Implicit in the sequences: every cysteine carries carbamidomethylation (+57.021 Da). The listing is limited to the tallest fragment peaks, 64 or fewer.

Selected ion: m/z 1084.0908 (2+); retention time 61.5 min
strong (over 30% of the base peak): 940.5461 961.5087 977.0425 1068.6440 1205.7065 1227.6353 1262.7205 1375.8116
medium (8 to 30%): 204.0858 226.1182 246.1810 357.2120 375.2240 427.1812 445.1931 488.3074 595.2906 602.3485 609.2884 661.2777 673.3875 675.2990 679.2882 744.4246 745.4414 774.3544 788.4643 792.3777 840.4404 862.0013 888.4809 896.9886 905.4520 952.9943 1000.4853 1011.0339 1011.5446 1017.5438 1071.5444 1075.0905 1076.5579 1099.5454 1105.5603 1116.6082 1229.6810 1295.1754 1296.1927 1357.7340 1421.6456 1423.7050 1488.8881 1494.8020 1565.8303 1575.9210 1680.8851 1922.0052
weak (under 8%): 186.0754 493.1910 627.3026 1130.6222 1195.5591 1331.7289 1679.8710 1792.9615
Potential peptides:
* VDTEFSILGHKPVAANLEVK | near certain, 99%
PTMs: none
Elemental formula: C98H159N25O30
Calculated mass: 2166.1685 Da
Protein's organism: Nasonia vitripennis
Measured neutral mass: 2166.167 Da
Peak identities: 940.5461: y9+, 1262.7205: y12+, 1227.6353: b11+, 1068.6440: y10+, 1375.8116: y13+, 961.5087: b18++, 1205.7065: y11+, 977.0425: y18++, 1099.5454: b10+, 1075.0905: precursor-H2O++, 246.1810: y2+, 1011.5446: b19++ M+1, 744.4246: y7+, 661.2777: b6-H2O+, 862.0013: y16++, 679.2882: b6+, 673.3875: y6+, 1011.0339: b19++, 602.3485: y5+, 488.3074: y4+, 375.2240: y3+, 1071.5444: a10+, 788.4643: y15++, 357.2120: y3-H2O+, 445.1931: b4+, 1575.9210: y15+, 840.4404: b16++, 1565.8303: b15+, 792.3777: b7+, 427.1812: b4-H2O+, 1488.8881: y14+, 1680.8851: b16+ M+1, 1922.0052: b18+, 952.9943: b18-NH3++, 1494.8020: b14+, 896.9886: b17++, 1679.8710: b16+, 493.1910: internal-DTEF, 1792.9615: b17+

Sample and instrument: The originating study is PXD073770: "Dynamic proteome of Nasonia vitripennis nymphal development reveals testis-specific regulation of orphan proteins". Origin (species): Nasonia vitripennis. Protein cleavage by trypsin. Note that the instrument was Q Exactive HF.